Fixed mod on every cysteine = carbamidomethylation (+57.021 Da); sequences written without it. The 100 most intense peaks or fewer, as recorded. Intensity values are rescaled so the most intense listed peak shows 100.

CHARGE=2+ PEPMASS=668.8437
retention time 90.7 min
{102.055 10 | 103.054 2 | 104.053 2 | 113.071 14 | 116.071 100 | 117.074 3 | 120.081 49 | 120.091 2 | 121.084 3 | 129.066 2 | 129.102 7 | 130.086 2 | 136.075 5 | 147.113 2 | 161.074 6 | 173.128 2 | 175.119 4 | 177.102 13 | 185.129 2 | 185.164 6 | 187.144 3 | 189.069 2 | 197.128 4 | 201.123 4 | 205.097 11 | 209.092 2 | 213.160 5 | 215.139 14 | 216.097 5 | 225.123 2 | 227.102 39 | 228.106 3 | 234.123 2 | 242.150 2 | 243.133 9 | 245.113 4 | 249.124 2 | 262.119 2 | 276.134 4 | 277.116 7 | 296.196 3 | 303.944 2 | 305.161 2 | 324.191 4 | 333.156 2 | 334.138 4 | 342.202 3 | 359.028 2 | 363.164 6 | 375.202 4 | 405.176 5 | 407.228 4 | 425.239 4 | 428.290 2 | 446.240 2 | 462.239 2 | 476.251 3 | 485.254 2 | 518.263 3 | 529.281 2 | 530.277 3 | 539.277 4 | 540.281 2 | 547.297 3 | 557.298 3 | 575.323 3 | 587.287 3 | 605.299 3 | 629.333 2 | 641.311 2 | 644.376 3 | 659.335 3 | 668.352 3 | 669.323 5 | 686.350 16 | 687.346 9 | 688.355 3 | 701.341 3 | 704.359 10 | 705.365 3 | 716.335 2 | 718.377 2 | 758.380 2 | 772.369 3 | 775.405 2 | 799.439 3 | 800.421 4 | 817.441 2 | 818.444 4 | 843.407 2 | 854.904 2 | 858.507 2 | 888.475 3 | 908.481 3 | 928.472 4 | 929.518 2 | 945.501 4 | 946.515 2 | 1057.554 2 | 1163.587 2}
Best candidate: EIVTNFLAGFEP (prob. 99%)
Modifications: none
Molecular formula: C63H93N13O19
Precursor error: +1.3 ppm
Bonds covered: 9 of 11
From protein: ATP synthase F(1) complex subunit alpha, mitochondrial (Atp5f1a, Q03265)
Order taken from the database: E1-I2, T4-N5
Annotation:
a1+ 102.06
y1+ 116.07
y1+ isotope 117.07
imm(F) 120.08
imm(F) isotope 121.08
internal-AG 129.07
internal-VT-CO 173.13
internal-GF-CO 177.10
internal-LA 185.13
internal-IV-CO 185.16
internal-VT 201.12
internal-GF 205.10
internal-IV 213.16
a2+ 215.14
internal-TN 216.10
b2-H2O+ 225.12
y2-H2O+ 227.10
y2-H2O+ isotope 228.11
internal-NF-CO 234.12
internal-LAG 242.15
b2+ 243.13
y2+ 245.11
internal-FE-CO 249.12
internal-NF 262.12
internal-AGF 276.13
internal-FE 277.12
b3-H2O+ 324.19
internal-GFE 334.14
b3+ 342.20
internal-TNF 363.16
internal-NFL 375.20
internal-AGFE 405.18
b4-H2O+ 425.24
internal-NFLA 446.24
internal-TNFL 476.25
b5-H2O+ 539.28
b5-H2O+ isotope 540.28
b5+ 557.30
b6-H2O+ 686.35
b6+ 704.36
b6+ isotope 705.37
b7-H2O+ 799.44
b7-NH3+ 800.42
b7+ 817.44
b8+ 888.48
b9-NH3+ 928.47
b9+ 945.50

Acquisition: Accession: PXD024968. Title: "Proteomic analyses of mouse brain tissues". Biological source: Mus musculus. Proteins were digested with trypsin. Acquisition details: instrument Q Exactive HF, fragmentation HCD.